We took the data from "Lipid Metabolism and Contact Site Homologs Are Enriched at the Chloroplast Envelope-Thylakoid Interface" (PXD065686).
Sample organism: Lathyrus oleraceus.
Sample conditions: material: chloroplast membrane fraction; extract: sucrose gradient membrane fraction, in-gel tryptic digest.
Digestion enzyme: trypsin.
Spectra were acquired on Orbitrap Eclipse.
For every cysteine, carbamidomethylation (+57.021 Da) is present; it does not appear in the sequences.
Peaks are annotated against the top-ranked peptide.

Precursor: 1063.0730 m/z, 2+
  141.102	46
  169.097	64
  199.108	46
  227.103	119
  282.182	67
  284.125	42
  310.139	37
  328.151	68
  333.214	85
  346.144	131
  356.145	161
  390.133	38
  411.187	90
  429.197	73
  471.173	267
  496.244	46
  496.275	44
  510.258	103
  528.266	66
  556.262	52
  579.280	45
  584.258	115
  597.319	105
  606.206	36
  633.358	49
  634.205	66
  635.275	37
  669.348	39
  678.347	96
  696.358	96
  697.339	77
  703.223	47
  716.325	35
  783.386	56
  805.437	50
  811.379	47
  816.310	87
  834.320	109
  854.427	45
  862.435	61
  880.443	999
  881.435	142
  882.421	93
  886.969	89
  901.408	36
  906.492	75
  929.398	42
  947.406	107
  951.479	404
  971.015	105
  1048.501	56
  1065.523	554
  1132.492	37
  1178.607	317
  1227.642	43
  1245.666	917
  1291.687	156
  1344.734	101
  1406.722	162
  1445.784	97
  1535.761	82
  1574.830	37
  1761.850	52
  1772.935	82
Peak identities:
m/z 906.492: y9
m/z 1245.666: y12
m/z 1344.734: y13
m/z 1445.784: y14
m/z 1574.830: y15
m/z 1772.935: y17
m/z 886.969: y17^2
m/z 971.015: y19^2
m/z 282.182: b3
m/z 310.139: int PTE-H2O
m/z 328.151: int PTE
m/z 429.197: int PTET
m/z 496.244: int PAPTE
m/z 528.266: int PTETV
Peptide: ALPAPTETVPELATASATKQ(deam)K
ID confidence: uncertain, 60%
Competing matches: none
Observed mass: 2124.131 Da